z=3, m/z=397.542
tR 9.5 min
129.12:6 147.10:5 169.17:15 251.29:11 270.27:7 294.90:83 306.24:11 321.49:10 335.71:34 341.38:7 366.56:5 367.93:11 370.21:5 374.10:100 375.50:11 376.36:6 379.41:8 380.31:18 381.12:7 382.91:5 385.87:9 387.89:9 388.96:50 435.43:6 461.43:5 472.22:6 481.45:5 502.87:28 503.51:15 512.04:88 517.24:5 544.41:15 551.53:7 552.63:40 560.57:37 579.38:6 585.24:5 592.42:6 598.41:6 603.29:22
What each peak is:
147.10 y1 +K
294.90 y5++
461.43 y8++ +MSD
512.04 y9++ +T
560.57 y10++ +P
374.10 y10+++
169.17 b2 +AP
270.27 b3 +T
603.29 b6 +MSD
129.12 y1-H2O
502.87 y9-H2O++
585.24 b6-H2O
Ranking:
#1 APTMSDDKVVK (confidence 98%)
Theoretical neutral mass: 1189.6013 Da; Share of listed intensity explained: 55%; Bonds covered: 5 of 10; Residues whose order the peaks leave open: M4-D6, D7-V10

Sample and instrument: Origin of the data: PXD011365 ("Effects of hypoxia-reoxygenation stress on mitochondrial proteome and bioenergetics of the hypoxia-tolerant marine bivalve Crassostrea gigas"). Derived from Magallana gigas. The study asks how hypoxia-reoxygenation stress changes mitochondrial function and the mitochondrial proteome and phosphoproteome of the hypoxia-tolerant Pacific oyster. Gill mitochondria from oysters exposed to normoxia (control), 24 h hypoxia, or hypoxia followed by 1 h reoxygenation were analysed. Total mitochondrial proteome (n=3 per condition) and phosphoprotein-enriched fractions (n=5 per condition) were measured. Recorded for this sample: material: gill mitochondria. The protease here was trypsin. How were the ions fragmented? By CID. MS2 resolution: low (0.5 m/z tolerance).